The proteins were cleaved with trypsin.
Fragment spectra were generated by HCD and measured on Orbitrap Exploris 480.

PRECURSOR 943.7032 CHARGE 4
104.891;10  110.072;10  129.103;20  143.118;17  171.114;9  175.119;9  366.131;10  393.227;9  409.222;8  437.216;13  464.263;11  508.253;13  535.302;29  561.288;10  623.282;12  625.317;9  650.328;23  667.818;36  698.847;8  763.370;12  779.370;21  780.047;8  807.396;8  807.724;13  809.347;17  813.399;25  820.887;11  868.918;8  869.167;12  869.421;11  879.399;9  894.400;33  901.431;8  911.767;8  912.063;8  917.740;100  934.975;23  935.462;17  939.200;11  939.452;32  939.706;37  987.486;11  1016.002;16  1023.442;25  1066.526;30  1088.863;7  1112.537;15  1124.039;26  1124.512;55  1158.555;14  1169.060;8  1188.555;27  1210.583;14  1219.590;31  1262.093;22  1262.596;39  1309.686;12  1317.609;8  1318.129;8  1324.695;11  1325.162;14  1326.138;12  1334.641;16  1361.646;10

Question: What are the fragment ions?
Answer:
110.072 imm H
143.118 a2
171.114 b2
175.119 y1
393.227 y3
409.222 a4
437.216 b4
464.263 y4
508.253 b5
535.302 y5
561.288 b11(2+)
623.282 b6
625.317 b12(2+)
650.328 y6
667.818 y12(2+)
698.847 b13(2+)
763.370 b14(2+)
779.370 y7
809.347 b8
813.399 b23(3+)
820.887 b15(2+)
868.918 y32(4+)
869.167 y32(4+) M+1
869.421 y32(4+) M+2
894.400 y8
939.200 precursor-H2O(4+)
939.452 precursor-NH3(4+)
939.706 precursor-NH3(4+) M+1
987.486 y18(2+)
1016.002 y19(2+)
1023.442 y9
1066.526 y20(2+)
1088.863 y30(3+)
1112.537 y31(3+)
1124.039 y21(2+)
1169.060 b22(2+)
1188.555 y22(2+)
1210.583 b23-H2O(2+)
1219.590 b23(2+)
1262.093 y23(2+)
1262.596 y23(2+) M+1
1317.609 y12-NH3
1326.138 y24(2+)
1334.641 y12
1361.646 y25(2+)

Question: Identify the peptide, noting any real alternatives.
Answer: AVEHADGEKLAQFEDTGPARDVTPLTEDEDAAFAR
P(correct): 0.99